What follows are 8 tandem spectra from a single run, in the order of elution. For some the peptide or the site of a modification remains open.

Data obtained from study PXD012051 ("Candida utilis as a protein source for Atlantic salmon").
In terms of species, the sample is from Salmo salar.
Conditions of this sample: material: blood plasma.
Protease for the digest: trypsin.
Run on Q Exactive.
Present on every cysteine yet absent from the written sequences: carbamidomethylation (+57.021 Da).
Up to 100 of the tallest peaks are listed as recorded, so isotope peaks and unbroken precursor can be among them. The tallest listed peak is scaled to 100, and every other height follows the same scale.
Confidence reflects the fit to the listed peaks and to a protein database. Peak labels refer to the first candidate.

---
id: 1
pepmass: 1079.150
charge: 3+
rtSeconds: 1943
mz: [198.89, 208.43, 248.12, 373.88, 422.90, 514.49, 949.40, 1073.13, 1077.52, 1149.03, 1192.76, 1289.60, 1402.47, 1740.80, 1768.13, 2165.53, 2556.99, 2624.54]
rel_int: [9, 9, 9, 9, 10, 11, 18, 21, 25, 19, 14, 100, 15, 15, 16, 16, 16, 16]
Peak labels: 949.40 y8+, 1077.52 y9+ +K, 1289.60 y11+ +PD
Ranking:
1. WSSQSPHQHASFNPESHPDKGLESNNCR selected as M+2: 60%
2. anything else: 40%

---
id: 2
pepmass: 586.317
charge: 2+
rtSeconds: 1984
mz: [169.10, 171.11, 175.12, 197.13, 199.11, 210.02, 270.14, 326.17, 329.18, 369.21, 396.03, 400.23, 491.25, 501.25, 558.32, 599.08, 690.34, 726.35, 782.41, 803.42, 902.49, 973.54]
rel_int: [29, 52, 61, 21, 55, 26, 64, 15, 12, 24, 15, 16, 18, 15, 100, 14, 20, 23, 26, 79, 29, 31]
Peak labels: 491.25 y5+, 690.34 y7+ +QA, 803.42 y8+ +I, 902.49 y9+ +V, 973.54 y10+ +A, 199.11 b2+ +TP, 270.14 b3+ +A, 369.21 b4+ +V, 329.18 y3-H2O+, 171.11 a2+, 169.10 int. PA
Ranking:
1. TPAVIQAGSEAK: 90%
Bonds covered: 5 of 11
Protein: Alpha-2-macroglobulin (LOC106580921, A0A1S3NRT6)

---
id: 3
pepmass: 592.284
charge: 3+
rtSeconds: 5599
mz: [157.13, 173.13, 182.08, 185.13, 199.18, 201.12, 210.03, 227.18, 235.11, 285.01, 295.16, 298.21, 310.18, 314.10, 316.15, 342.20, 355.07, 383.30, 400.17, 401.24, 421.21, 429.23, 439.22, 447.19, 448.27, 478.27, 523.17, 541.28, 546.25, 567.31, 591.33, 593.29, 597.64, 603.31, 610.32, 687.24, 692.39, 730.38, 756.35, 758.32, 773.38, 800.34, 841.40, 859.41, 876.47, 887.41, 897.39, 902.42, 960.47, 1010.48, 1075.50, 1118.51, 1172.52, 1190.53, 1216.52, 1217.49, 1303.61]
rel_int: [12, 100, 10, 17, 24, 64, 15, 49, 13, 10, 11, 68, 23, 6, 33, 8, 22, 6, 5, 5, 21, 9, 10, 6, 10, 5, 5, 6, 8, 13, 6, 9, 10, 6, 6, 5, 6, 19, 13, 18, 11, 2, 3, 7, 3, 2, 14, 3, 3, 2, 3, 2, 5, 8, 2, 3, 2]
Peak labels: nothing assigned
Ranking: no confident match

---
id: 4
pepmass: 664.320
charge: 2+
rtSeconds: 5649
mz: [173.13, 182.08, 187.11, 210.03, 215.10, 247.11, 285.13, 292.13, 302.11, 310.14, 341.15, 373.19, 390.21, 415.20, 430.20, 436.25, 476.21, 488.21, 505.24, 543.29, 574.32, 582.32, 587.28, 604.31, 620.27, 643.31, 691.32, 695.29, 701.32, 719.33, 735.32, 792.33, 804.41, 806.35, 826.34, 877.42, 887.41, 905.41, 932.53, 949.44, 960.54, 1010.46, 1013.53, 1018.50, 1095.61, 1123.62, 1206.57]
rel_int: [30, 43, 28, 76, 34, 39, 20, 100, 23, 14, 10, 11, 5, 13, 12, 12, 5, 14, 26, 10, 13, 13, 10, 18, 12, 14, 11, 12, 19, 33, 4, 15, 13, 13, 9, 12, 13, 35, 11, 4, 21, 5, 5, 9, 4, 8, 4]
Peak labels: 182.08 y1+ +Y, 310.14 y2+ +Q, 215.10 b2+ +VD, 476.21 b4+ +FN, 604.31 b5+ +K, 719.33 b6+ +D, 905.41 b7+ +W, 1018.50 b8+ +I, 292.13 y2-H2O+, 949.44 y7-NH3+, 587.28 b5-NH3+, 701.32 b6-H2O+, 187.11 a2+, 877.42 a7+, 390.21 int. FNK, 415.20 int. DWI, 505.24 int. DFNK, 543.29 int. KDWI
Ranking:
1. VDFNKDWIQY: 99%
Bonds covered: 7 of 9
Protein: Fibrinogen gamma chain (fgg, A0A1S3RF10)

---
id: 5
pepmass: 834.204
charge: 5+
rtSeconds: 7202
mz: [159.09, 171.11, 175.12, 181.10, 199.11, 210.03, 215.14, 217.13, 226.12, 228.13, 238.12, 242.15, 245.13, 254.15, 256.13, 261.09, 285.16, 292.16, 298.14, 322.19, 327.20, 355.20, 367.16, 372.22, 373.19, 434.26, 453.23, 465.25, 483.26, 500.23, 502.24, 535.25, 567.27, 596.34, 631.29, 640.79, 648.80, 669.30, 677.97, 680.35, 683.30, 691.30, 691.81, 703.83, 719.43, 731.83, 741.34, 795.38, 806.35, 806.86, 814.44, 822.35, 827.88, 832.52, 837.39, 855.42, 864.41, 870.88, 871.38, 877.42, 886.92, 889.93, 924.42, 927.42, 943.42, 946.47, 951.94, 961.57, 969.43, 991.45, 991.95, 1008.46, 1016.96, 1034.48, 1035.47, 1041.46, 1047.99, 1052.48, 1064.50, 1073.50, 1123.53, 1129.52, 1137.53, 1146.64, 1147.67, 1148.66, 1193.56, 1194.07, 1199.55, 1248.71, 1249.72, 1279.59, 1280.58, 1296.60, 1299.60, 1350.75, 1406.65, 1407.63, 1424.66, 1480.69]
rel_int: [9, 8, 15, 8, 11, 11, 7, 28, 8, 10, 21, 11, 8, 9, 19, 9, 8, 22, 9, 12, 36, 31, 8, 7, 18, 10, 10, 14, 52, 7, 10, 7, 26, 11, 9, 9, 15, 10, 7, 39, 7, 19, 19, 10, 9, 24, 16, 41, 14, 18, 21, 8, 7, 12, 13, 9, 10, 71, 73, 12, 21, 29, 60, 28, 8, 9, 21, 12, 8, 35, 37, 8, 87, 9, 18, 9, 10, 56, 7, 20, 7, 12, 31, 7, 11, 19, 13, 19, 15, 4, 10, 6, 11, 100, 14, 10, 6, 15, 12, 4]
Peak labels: 175.12 y1+ +R, 322.19 y2+ +F, 453.23 y3+ +M, 567.27 y4+ +N, 680.35 y5+ +L, 795.38 y6+ +D, 924.42 y7+ +E, 1052.48 y8+ +Q, 1199.55 y9+ +F, 1296.60 y10+ +P, 648.80 y10++, 1424.66 y11+ +Q, 889.93 y15++, 946.47 y16++ +L, 292.16 b2+ +YK, 631.29 b11++, 886.92 b16++, 1016.96 b18++ +ME, 1073.50 b19++ +I, 1137.53 b20++ +Q, 1034.48 y8-H2O+, 1406.65 y11-H2O+, 1407.63 y11-NH3+, 703.83 y11-H2O++, 1129.52 b10-NH3+, 943.42 b17-H2O++, 171.11 int. PT-CO, 181.10 int. PT-H2O, 199.11 int. PT, 217.13 int. PF-CO, 226.12 int. QP, 228.13 int. VQ, 238.12 int. PTG-H2O, 242.15 int. IQ, 245.13 int. PF, 256.13 int. PTG, 261.09 int. ME, 285.16 int. GVQ, 355.20 int. PTGV, 373.19 int. QPF, 483.26 int. PTGVQ, 502.24 int. MEIQ, 1035.47 y8-H2O+ M+1
Ranking:
1. YKPPPN(deam)EAFTDSSHTVMEIQLPTGVQPFQEDLNMFR selected as M+2: 90%
Bonds covered: 18 of 35
Protein: Complement C5 isoform X1 (c5, A0A1S3PRG9)

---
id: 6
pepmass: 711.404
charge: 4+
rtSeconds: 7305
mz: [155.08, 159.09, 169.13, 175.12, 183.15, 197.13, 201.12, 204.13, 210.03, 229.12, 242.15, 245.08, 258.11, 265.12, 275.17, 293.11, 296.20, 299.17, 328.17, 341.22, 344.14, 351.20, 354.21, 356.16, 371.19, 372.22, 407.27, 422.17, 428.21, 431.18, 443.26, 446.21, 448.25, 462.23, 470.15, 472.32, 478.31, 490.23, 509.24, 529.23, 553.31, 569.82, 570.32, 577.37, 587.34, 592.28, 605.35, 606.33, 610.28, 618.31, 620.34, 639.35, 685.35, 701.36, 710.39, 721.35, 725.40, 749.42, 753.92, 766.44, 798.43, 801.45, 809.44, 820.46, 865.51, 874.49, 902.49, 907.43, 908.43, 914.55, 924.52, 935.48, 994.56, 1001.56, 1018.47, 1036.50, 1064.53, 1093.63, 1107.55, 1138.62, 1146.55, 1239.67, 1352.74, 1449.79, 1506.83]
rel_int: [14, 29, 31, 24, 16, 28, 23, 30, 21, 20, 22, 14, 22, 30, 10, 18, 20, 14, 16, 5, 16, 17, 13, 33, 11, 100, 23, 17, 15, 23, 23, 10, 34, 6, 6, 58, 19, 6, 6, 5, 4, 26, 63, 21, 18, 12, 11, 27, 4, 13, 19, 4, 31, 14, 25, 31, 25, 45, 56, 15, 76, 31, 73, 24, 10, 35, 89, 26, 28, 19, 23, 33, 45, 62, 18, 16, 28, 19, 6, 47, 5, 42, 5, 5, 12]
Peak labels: 175.12 y1+ +R, 472.32 y4+ +AIL, 587.34 y5+ +D, 801.45 y7+ +DV, 902.49 y8+ +T, 1001.56 y9+ +V, 1138.62 y10+ +H, 569.82 y10++, 1239.67 y11+ +T, 620.34 y11++, 1352.74 y12+ +I, 1449.79 y13+ +P, 725.40 y13++, 1506.83 y14+ +G, 753.92 y14++, 874.49 y16++ +LQ, 229.12 b2+ +DI, 570.32 b5+ +KNV, 685.35 b6+ +D, 798.43 b7+ +L, 448.25 b8++ +P, 994.56 b9+ +V, 1093.63 b10+ +V, 809.44 y15-NH3++, 201.12 a2+, 155.08 int. GP, 169.13 int. PV-CO, 197.13 int. PV, 242.15 int. LQ, 296.20 int. PVV, 299.17 int. LQG, 341.22 int. VLQ, 431.18 int. TDVD
Ranking:
1. DIKNVDLPVVLQGPITHVTDVDAILR selected as M+2: 99%
Bonds covered: 18 of 25
Protein: Leucine-rich repeat-containing protein DDB_G0290503 isoform X1 (LOC106569441, A0ABM3CUI0)

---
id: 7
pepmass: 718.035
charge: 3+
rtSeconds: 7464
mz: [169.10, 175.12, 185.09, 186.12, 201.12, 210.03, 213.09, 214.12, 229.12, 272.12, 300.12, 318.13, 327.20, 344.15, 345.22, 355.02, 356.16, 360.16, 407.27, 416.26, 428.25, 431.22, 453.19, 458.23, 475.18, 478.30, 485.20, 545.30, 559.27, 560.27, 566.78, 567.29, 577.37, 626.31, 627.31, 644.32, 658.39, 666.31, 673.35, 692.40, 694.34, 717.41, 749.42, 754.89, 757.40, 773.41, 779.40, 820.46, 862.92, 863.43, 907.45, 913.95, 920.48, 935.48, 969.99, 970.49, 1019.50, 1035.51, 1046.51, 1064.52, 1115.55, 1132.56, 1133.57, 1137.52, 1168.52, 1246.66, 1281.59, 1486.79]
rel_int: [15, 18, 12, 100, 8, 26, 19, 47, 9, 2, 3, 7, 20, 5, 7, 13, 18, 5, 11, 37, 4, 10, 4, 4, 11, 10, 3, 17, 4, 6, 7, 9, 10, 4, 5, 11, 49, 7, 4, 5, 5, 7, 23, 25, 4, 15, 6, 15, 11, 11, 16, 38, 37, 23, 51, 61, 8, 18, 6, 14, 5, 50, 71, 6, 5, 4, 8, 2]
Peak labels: 175.12 y1+ +R, 345.22 y3+ +GI, 416.26 y4+ +A, 545.30 y5+ +E, 658.39 y6+ +L, 773.41 y7+ +D, 920.48 y8+ +F, 1035.51 y9+ +D, 1132.56 y10+ +P, 566.78 y10++, 1486.79 y13+ +IQI, 862.92 y15++ +TD(na), 969.99 y17++ +IT, 214.12 b2+ +NV, 327.20 b3+ +I, 428.25 b4+ +T, 666.31 b6+ +TD(na), 779.40 b7+ +I, 907.45 b8+ +Q, 186.12 a2+, 185.09 int. PD-CO, 201.12 int. DL-CO, 213.09 int. PD, 229.12 int. DL, 360.16 int. PDF, 453.19 int. ITTD(na), 475.18 int. PDFD, 567.29 y10++ M+1, 863.43 y15++ M+1, 970.49 y17++ M+1, 1133.57 y10+ M+1
Ranking:
1. NVITTDIQIPDFDLEAGIR with a sodium ion in place of a proton (+21.982 Da); the site is not settled: 90%

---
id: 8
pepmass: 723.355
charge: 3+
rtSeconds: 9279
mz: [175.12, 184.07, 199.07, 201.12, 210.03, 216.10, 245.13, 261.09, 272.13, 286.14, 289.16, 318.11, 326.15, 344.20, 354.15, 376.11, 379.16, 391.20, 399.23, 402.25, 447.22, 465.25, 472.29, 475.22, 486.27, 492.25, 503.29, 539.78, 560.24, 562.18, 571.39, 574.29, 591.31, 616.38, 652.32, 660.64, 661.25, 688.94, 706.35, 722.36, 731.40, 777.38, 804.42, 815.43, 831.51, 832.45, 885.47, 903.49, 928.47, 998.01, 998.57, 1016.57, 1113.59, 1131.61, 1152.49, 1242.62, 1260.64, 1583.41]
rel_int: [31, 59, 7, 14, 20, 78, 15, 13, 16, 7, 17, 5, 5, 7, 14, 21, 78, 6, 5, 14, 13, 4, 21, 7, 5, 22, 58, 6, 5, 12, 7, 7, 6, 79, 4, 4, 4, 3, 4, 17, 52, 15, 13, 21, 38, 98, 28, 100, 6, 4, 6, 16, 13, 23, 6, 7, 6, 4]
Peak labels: 175.12 y1+ +R, 289.16 y2+ +N, 402.25 y3+ +L, 503.29 y4+ +T, 616.38 y5+ +I, 731.40 y6+ +D, 832.45 y7+ +T, 903.49 y8+ +A, 1016.57 y9+ +I, 1131.61 y10+ +D, 1260.64 y11+ +E, 216.10 b2+ +TN, 379.16 b3+ +Y, 492.25 b4+ +I, 591.31 b5+ +V, 706.35 b6+ +N(deam), 777.38 b7+ +A, 1152.49 b10+ +MED, 272.13 y2-NH3+, 486.27 y4-NH3+, 815.43 y7-NH3+, 885.47 y8-H2O+, 998.57 y9-H2O+, 1113.59 y10-H2O+, 1242.62 y11-H2O+, 199.07 b2-NH3+, 475.22 b4-NH3+, 574.29 b5-NH3+, 261.09 int. ME, 286.14 int. VN(deam)A, 318.11 int. N(deam)AM, 376.11 int. MED, 399.23 int. IVN(deam)A
Ranking:
1. TNYIVN(deam)AMEDIATDITLNR: 98%
Bonds covered: 17 of 18